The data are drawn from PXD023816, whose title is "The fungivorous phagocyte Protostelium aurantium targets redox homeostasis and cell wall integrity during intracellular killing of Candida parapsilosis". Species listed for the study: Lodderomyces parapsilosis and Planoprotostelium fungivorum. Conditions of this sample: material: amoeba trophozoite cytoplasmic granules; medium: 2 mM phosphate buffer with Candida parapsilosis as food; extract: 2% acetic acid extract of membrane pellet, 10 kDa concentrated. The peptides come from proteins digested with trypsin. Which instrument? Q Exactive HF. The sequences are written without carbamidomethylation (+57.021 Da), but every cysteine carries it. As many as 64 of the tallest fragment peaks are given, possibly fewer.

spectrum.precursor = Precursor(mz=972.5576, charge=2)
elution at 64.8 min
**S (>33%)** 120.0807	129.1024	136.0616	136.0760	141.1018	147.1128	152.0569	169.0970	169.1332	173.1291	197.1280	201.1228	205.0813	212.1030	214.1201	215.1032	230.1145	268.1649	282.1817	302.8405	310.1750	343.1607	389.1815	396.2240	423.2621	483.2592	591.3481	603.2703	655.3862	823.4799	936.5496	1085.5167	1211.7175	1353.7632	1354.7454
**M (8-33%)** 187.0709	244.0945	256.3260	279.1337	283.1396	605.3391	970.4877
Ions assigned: y1 +K 147.1128; y2 +Y 310.1750; y3 +L 423.2621; y5 +PA 591.3481; b6 655.3862; b8 +PA 823.4799; b9 +L 936.5496; b13 1353.7632; y1-H2O 129.1024; internal PAL 282.1817; internal NPA 283.1396; internal NPAL 396.2240; F immonium 120.0807; Y immonium 136.0760
First choice: RLEAGKPALGFVNPALYK - 90%
Elemental formula: C91H146N24O23
Intensity explained: 40%
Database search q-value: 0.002
Neutral mass: 1943.101 Da